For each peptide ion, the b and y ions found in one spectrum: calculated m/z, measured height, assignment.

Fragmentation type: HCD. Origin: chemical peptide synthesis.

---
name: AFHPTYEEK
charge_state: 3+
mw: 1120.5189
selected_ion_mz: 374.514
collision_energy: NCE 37
masses: [147.113,219.113,276.155,356.172,383.685,405.198,452.214,453.224,554.272,568.261,669.309,766.362]
heights: [100.0,10.2,95.1,79.4,6.3,43.5,4.7,6.0,5.0,62.5,37.1,69.0]
ann: ["y1","b2","y2","b3","y6^2","y3","y7^2","b4","b5","y4","y5","y6"]

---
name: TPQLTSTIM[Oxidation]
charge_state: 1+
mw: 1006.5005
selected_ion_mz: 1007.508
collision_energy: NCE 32
masses: [166.053,199.108,279.137,327.166,380.185,440.250,467.217,541.298,568.265,628.330,681.349,729.378,842.462,906.460]
heights: [38.2,13.6,35.0,55.3,7.6,100.0,10.3,59.0,7.7,14.8,5.6,6.9,9.1,4.8]
ann: ["y1","b2","y2","b3","y3","b4","y4","b5","y5","b6","y6","b7","b8","y8"]

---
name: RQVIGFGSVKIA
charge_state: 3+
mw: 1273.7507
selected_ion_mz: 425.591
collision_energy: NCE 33
masses: [192.621,203.139,215.655,249.163,259.171,277.674,285.167,287.682,331.234,361.216,384.235,430.302,497.319,517.334,554.341,574.356,593.359,701.409,721.424,758.431,778.446,845.463,944.531]
heights: [0.7,3.6,0.9,1.7,2.5,1.2,25.8,0.8,21.7,1.1,86.0,8.6,21.7,4.6,100.0,20.2,1.0,5.6,1.4,3.3,6.6,2.0,2.9]
ann: ["b3^2","y2","y4^2","b4^2","y5^2","b5^2","b2","y6^2","y3","y7^2","b3","y4","b4","y5","b5","y6","b11^2","b6","y7","b7","y8","b8","b9"]

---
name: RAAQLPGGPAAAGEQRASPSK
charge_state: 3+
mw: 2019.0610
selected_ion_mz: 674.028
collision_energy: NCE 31
masses: [147.113,214.124,228.146,234.145,270.666,299.183,319.193,323.188,331.198,347.703,376.214,387.217,418.230,424.741,427.241,451.738,460.259,480.249,489.267,495.778,515.767,531.296,540.325,551.286,559.807,586.805,624.328,635.331,645.368,663.842,692.352,694.399,740.879,751.421,766.408,773.426,797.421,801.927,845.443,896.969,902.469,919.511,932.487,937.485,959.490,990.548,1030.528,1061.585,1101.565,1118.607,1172.602,1247.649,1269.655,1326.676,1383.698,1480.750]
heights: [15.8,2.1,1.1,6.6,3.0,0.9,4.0,0.4,34.1,8.3,30.6,9.3,5.6,37.4,16.7,6.1,43.0,10.7,2.3,23.8,14.7,4.8,62.8,15.2,1.1,1.2,0.8,25.2,5.4,8.0,1.1,14.0,22.5,100.0,8.4,13.0,2.4,7.9,59.4,0.9,11.2,22.3,1.7,29.8,60.3,11.5,51.7,4.5,27.7,1.4,11.2,4.0,5.8,1.1,4.3,2.4]
ann: ["y1","b4^2","b2","y2","b5^2","b3","b6^2","y6^2","y3","b7^2","b8^2","y7^2","y4","b9^2","b4","y8^2","b10^2","y9^2","y5","b11^2","y10^2","b12^2","b5","y11^2","b13^2","y12^2","b14^2","y13^2","y6","y14^2","y15^2","b7","y16^2","b8","b16^2","y7","y17^2","b17^2","b18^2","y19^2","y8","b10","y20^2","b20^2","y9","b11","y10","b12","y11","b13","y12","b14","y13","y14","y15","y16"]

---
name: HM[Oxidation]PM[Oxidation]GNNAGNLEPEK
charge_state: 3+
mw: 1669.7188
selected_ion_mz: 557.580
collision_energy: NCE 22
masses: [147.113,265.099,276.155,285.102,293.609,308.171,350.631,365.193,373.208,393.703,407.652,429.222,443.171,471.681,486.243,502.251,528.703,529.190,585.245,586.211,615.335,649.766,700.254,729.378,786.399,814.297,857.436,885.334,942.356,971.479,1056.399]
heights: [4.0,2.0,0.6,4.7,1.0,0.8,7.3,2.9,31.9,2.6,45.2,3.2,100.0,4.1,4.8,12.1,7.0,8.1,15.4,3.2,15.0,3.8,7.7,16.7,84.2,12.7,13.6,3.8,2.1,5.3,2.1]
ann: ["y1","b4^2","y2","b2","b5^2","y5^2","b6^2","y6^2","y3","y7^2","b7^2","y8^2","b8^2","b9^2","y9^2","y4","b10^2","b4","b11^2","b5","y5","b12^2","b6","y6","y7","b7","y8","b8","b9","y9","b10"]

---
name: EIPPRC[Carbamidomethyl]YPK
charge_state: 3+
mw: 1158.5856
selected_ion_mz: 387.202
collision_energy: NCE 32
masses: [147.113,243.134,244.166,362.184,407.229,410.710,459.237,567.260,723.361,820.413]
heights: [22.8,2.1,35.3,1.8,4.3,76.2,100.0,2.8,4.3,45.4]
ann: ["y1","b2","y2","y5^2","y3","y6^2","y7^2","y4","y5","y6"]

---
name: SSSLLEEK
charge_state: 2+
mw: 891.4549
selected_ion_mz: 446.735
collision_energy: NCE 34
masses: [147.113,175.071,259.645,262.103,276.155,405.198,518.282,631.366,718.398,805.430]
heights: [32.1,50.6,1.6,8.7,73.8,42.2,100.0,32.4,77.1,14.2]
ann: ["y1","b2","y4^2","b3","y2","y3","y4","y5","y6","y7"]